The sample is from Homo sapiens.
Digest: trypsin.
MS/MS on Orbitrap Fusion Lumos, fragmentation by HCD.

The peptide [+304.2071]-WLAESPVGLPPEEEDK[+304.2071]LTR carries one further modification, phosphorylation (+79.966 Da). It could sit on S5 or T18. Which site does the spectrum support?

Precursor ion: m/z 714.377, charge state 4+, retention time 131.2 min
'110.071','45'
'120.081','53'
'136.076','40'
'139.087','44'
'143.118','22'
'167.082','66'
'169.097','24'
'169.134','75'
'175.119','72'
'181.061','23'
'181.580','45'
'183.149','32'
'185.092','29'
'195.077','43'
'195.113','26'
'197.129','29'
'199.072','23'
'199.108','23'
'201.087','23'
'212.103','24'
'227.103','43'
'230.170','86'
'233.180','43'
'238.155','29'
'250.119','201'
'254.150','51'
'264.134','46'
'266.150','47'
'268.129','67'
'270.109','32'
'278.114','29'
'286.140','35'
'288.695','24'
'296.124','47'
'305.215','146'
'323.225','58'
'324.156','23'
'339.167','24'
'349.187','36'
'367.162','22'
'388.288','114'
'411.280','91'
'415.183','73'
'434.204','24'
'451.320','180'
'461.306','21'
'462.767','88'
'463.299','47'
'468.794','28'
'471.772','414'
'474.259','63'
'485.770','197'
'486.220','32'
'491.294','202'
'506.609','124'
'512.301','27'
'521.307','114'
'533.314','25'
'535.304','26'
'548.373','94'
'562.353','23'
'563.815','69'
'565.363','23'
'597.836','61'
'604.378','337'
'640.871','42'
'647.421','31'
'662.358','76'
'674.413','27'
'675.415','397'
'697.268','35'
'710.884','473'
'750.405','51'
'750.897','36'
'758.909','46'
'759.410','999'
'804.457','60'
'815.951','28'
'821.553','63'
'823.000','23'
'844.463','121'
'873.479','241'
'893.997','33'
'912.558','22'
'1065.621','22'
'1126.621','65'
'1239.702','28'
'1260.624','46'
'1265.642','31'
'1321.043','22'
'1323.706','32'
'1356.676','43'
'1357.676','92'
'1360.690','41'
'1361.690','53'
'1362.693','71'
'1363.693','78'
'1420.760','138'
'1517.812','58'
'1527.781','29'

The site of modification is S5; the peptide is [+304.2071]-WLAES[+79.9663]PVGLPPEEEDK[+304.2071]LTR. Placement on S5 fits y9++ at 710.884, y10++ at 759.410 and y9 at 1420.760; placement on T18 does not.

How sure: very strong, 99%
Fragment matches: 169.134: int PV-CO; 175.119: y1; 195.113: int PP; 197.129: int PV; 199.108: int PE-CO; 201.087: int AE; 227.103: int PE; 254.150: int PVG; 305.215: whole tag; 324.156: int PPE; 411.280: y4++; 463.299: a1; 468.794: y5++; 474.259: y9+++; 491.294: b1; 506.609: y10+++; 533.314: y6++; 597.836: y7++; 604.378: b2; 647.421: a3; 662.358: y8++; 675.415: b3; 697.268: int PPEEED; 710.884: y9++; 750.405: y10-H2O++; 750.897: y10-NH3++; 759.410: y10++; 804.457: b4; 815.951: y11++; 821.553: y4; 844.463: y12++; 873.479: b5-H3PO4; 893.997: y13++; 1065.621: y6; 1126.621: b8-H3PO4; 1239.702: b9-H3PO4; 1323.706: y8; 1420.760: y9; 1517.812: y10